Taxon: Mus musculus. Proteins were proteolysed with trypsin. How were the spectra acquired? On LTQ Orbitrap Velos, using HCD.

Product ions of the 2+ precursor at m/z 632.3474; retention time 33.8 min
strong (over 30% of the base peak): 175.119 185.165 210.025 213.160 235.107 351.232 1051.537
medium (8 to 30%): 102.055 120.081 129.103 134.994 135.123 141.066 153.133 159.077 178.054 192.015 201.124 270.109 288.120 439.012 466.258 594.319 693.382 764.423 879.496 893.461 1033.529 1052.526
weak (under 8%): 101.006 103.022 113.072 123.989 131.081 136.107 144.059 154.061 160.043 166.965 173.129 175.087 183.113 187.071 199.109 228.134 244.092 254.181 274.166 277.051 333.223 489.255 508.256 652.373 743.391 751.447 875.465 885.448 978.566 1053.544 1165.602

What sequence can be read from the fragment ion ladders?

The 2+ precursor ion, m/z 632.3474, has neutral mass 1262.680 Da.

Starting from water plus a proton (19.018), the y series reads from the C-terminus:
y1 153.133: +134.115 = K(+6.02)
y2 254.181: +101.048 = T
y3 351.232: +97.051 = P
y4 466.258: +115.026 = D
y5 594.319: +128.061 = Q
y6 693.382: +99.063 = V
y7 764.423: +71.041 = A
y8 893.461: +129.038 = E
y10 1051.537: +158.076 = possibly A + S, or G + T (order not shown)
What is left from the last y ion to MH+: 212.15 = possibly L/I + V (order not shown)

These steps get as far as [212.15 Da][158.076 Da]EAVQDPTK[Label:13C(6)], leaving the gaps open.

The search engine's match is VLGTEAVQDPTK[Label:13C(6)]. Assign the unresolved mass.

212.15 = VL (calculated 212.152)
158.076 = GT (calculated 158.069)
Its calculated mass is 1262.681 Da, and the precursor gives 1262.680.

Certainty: 0.99
Peak annotations: 185.165 = a_2 | 1051.537 = y_10 | 351.232 = y_3 | 213.160 = b_2 | 764.423 = y_7 | 270.109 = internal GTE-H2O | 893.461 = y_8 | 135.123 = y_1-H2O | 594.319 = y_5 | 153.133 = y_1 | 693.382 = y_6 | 141.066 = internal GT-H2O | 102.055 = Imm-E | 159.077 = internal GT | 466.258 = y_4 | 288.120 = internal GTE | 1033.529 = y_10-H2O | 652.373 = b_7-H2O | 333.223 = y_3-H2O | 228.134 = internal VQ | 131.081 = internal GT-CO | 136.107 = y_1-NH3 | 244.092 = internal QD | 875.465 = y_8-H2O | 199.109 = internal PT | 254.181 = y_2